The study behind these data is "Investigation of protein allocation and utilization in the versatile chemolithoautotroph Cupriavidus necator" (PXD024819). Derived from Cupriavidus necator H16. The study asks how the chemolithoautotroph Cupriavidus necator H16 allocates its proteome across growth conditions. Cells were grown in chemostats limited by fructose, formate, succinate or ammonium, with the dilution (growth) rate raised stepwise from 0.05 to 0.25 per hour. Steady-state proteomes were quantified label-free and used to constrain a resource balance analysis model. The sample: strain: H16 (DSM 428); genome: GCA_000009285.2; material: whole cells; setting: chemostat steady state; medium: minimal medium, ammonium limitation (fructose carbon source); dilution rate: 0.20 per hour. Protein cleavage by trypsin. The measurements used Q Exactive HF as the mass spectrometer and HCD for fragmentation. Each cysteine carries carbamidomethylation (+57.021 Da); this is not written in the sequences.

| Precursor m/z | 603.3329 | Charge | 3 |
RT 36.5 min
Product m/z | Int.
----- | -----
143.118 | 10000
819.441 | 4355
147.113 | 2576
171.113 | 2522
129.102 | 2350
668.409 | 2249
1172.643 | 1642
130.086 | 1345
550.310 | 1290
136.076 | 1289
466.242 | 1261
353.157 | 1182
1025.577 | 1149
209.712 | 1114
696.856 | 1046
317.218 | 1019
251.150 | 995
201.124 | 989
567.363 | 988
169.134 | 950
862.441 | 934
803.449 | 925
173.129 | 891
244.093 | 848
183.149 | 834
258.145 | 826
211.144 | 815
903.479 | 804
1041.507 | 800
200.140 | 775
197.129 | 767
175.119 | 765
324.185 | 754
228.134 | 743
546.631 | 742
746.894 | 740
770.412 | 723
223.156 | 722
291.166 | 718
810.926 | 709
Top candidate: GISAGHLFGSNVTHLAVK, very high
Mods: none
Monoisotopic mass: 1806.9741 Da
Precursor mass error: +1.5 ppm
Matched intensity: 68%
Bond coverage: 9 of 17
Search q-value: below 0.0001
From protein: CysB family HTH-type transcriptional regulator (E6A55_15300, A0AAE6DH77)
Location: 258-275
Observed mass: 1806.977 Da
What each peak is:
y1-H2O 129.102
y1-NH3 130.086
a2 143.118
y1 147.113
b2 171.113
IS-CO internal 173.129
IS internal 201.124
HL-CO internal 223.156
HL internal 251.150
b3 258.145
y3 317.218
SAGH internal 353.157
y16+++ 546.631
y5 567.363
y6 668.409
y16-NH3++ 810.926
y16++ 819.441
y10 1025.577
b11 1041.507
y11 1172.643